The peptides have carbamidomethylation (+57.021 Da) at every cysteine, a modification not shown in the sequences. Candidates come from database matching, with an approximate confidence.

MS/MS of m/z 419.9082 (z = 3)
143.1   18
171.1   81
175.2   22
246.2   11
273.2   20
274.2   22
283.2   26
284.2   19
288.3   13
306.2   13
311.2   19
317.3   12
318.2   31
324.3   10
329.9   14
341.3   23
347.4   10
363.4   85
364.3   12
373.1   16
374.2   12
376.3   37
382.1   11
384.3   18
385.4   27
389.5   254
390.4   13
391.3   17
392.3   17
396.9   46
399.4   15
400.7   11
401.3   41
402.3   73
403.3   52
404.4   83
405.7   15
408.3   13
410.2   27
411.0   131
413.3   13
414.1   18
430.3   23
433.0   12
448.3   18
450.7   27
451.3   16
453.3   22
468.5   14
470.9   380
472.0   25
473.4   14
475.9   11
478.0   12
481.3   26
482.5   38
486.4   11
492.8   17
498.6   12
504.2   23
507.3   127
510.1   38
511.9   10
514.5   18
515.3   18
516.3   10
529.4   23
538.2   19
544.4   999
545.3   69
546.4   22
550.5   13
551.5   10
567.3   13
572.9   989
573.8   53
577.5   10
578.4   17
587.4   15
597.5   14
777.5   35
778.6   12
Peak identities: 544.4 y9(2+), 572.9 y10(2+), 470.9 y8(2+), 389.5 y7(2+), 363.4 y9(3+), 171.1 b2, 777.5 y7, 318.2 b3, 481.3 b4, 430.3 y4, 175.2 y1, 778.6 y7 13C
Candidate: LGFYPIHLAAR
Assignment confidence: almost certain, 99%
Other possibilities: none
Mods: none | Calculated mass: 1256.7030 Da | Error: -0.2 ppm | Backbone bonds with an ion: 6 of 10 | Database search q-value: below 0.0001 | Order taken from the database: P5-H7, L8-A10

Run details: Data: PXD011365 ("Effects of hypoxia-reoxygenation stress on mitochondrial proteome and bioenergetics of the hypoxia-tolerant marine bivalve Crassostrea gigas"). The sample comes from Magallana gigas. Experimental condition: material: gill mitochondria; extract: phosphoprotein-enriched mitochondrial proteins. The protein sample was treated with trypsin for digestion. Fragments were measured at unit resolution, so match them within 0.5 m/z.